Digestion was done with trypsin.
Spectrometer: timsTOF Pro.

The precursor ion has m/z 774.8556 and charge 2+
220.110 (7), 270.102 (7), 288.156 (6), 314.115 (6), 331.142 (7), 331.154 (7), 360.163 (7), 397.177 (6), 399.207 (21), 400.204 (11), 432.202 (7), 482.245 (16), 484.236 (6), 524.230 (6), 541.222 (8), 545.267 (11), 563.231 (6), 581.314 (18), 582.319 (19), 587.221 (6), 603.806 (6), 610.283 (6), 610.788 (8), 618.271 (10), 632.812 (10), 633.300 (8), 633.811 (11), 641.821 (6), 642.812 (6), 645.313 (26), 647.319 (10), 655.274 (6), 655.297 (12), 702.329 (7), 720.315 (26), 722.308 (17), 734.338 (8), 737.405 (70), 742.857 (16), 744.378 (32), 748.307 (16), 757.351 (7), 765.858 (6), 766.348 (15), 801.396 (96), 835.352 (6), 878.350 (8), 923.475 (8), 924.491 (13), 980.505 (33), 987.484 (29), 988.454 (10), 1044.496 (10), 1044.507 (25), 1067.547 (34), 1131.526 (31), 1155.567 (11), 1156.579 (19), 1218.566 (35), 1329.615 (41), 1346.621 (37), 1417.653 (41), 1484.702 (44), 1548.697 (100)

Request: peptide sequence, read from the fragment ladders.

For precursor m/z 774.8556 and charge 2+: neutral mass 1547.697 Da.

The y series is read from the C-terminus and starts from water plus a proton (19.018):
y? 399.207: +380.189 = a gap of unknown composition
y? 645.313: +246.106 = a gap that could be M(+15.99) + V
y? 744.378: +99.065 = V
y? 801.396: +57.018 = G
y? 987.484: +186.088 = W
y? 1044.507: +57.023 = G
y? 1131.526: +87.019 = S
y? 1218.566: +87.040 = S
y? 1346.621: +128.055 = Q
y? 1417.653: +71.032 = A
How far from the last y ion to MH+? 131.05 = M

Here is the b series, read from the N-terminus and starting from a proton (1.007):
b? 331.142: +330.135 = a gap of unknown composition
b? 748.307: +417.165 = a gap of unknown composition

Reading, N- to C-terminus: MAQSSGWGV(246.106 Da)(380.189 Da) (unresolved stretches are given as masses).

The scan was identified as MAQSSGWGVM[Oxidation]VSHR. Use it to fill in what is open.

M[Oxidation]V weighs 246.104, for the gap of 246.106.
SHR weighs 380.192, for the gap of 380.189.
Total: 1547.697 Da calculated, 1547.697 Da from the precursor.

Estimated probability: 99%
Annotation:
ion	m/z
b3-NH3	314.115
b3	331.142
y3	399.207
y5-CH4SO	581.314
y5	645.313
a7	720.315
y7-CH4SO	737.405
parent-CH4SO++	742.857
y6	744.378
b7	748.307
parent-H2O++	765.858
parent-NH3++	766.348
y7	801.396
y8-CH4SO	923.475
y9-CH4SO	980.505
y8	987.484
y9	1044.507
y10	1131.526
y11	1218.566
y12-NH3	1329.615
y12	1346.621
y13	1417.653
parent	1548.697